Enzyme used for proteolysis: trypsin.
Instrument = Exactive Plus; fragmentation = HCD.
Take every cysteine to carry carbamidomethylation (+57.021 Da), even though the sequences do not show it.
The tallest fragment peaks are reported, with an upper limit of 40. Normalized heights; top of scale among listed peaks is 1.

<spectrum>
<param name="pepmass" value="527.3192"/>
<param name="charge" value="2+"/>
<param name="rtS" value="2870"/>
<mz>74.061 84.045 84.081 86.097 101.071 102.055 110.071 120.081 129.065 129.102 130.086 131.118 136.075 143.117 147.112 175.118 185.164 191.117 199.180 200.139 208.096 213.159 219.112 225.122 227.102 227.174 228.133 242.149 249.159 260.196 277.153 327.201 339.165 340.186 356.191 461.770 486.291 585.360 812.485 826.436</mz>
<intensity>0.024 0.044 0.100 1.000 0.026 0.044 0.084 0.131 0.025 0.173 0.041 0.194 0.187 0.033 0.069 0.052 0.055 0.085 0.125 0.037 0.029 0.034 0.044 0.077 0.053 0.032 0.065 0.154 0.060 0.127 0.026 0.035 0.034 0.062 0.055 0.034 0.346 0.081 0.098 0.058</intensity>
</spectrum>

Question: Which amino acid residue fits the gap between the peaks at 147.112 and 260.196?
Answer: Delta = 113.084; match: leucine or isoleucine (L/I) (residue mass 113.084).

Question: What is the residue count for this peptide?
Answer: 9 residues in total.

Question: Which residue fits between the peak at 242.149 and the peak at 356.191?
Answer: Gap 114.042: asparagine (N), residue mass 114.043.

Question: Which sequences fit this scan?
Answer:
1. LQNIVPELK, 99%

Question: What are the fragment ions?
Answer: {"84.05": "imm(E-H2O)", "84.08": "imm(K-NH3)", "86.10": "imm(L/I)", "101.07": "imm(Q)", "102.06": "imm(E)", "129.10": "y1-H2O", "130.09": "y1-NH3", "147.11": "y1", "185.16": "int. IV-CO", "200.14": "int. NI-CO", "213.16": "int. IV", "225.12": "b2-NH3", "227.10": "int. PE", "228.13": "int. NI", "242.15": "b2", "260.20": "y2", "327.20": "int. NIV", "339.17": "b3-NH3", "340.19": "int. PEL", "356.19": "b3", "461.77": "y8-H2O++", "486.29": "y4", "585.36": "y5", "812.49": "y7"}